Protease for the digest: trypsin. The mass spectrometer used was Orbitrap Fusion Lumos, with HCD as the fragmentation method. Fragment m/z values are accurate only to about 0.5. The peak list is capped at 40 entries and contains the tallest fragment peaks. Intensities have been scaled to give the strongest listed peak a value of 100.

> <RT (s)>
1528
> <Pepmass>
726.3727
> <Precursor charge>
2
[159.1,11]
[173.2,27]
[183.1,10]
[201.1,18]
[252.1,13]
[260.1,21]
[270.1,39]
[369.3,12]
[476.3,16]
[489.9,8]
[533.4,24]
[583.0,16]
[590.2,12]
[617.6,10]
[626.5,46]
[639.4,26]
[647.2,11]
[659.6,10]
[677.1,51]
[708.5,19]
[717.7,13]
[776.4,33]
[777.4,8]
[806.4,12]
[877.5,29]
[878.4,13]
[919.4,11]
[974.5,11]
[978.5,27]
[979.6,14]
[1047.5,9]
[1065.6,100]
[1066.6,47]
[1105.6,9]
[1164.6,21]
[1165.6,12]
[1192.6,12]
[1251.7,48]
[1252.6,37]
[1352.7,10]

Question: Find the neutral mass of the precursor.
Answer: Result 1450.731 Da; calc: (m/z − 1.00728) × 2.

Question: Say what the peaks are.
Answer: {"a2": 173.2, "b2-H2O": 183.1, "b2": 201.1, "a3 or y2": 260.1, "b3-H2O": 270.1, "b4-H2O": 369.3, "y4": 476.3, "y8^2": 489.9, "y9^2": 533.4, "y10^2": 583.0, "y11-H2O^2": 617.6, "y11^2": 626.5, "y5": 639.4, "y12^2": 677.1, "parent-H2O^2": 717.7, "y6": 776.4, "y6 iso1": 777.4, "y7": 877.5, "y7 iso1": 878.4, "y8": 978.5, "y8 iso1": 979.6, "y9-H2O": 1047.5, "y9": 1065.6, "y9 iso1": 1066.6, "y10": 1164.6, "y10 iso1": 1165.6, "b11": 1192.6, "y11": 1251.7, "y11 iso1": 1252.6, "y12": 1352.7}

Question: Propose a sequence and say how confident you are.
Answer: VTSVSTTHYSELK [confident, 99%]

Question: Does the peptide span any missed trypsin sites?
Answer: None.

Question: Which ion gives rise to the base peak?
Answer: m/z 1065.6 represents y9, namely the last 9 residues (STTHYSELK), charge 1+.

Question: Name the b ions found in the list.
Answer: b2 and b11.

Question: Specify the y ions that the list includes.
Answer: y4, y5, y6, y7, y8, y9, y10, y11 and y12.